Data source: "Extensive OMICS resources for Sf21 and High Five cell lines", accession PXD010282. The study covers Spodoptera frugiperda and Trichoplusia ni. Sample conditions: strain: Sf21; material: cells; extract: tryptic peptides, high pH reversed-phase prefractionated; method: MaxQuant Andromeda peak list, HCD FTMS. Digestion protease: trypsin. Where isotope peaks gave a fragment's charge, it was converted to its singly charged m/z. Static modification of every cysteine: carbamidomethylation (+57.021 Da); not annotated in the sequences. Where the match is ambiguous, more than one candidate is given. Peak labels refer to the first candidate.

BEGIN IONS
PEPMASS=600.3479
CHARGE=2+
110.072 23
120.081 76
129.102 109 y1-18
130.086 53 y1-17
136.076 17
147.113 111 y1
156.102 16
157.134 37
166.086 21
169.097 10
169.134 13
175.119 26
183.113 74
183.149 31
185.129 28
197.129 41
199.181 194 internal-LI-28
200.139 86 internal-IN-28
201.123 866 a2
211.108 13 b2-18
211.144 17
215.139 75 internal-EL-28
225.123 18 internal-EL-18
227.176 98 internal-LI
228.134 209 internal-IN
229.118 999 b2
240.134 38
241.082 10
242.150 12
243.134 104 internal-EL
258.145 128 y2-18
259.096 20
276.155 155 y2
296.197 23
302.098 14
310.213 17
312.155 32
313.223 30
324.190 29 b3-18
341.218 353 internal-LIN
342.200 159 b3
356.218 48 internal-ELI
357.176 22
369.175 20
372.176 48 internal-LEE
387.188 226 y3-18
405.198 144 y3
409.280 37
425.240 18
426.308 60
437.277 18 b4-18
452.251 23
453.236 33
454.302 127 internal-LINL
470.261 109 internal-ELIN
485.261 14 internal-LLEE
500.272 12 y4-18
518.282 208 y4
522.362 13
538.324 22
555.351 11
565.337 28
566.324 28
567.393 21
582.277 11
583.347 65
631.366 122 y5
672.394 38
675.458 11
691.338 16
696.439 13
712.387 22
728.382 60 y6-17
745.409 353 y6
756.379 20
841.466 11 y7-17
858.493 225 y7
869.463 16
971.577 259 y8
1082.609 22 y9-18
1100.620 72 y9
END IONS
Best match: VELINLLEEK
P(correct): 99%
Elemental formula: C54H94N12O18
Monoisotopic mass: 1198.6809 Da
Precursor mass error: +0.3 ppm
Cleavages seen: 9 of 9
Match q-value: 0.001
Order not fixed by the main ion series: none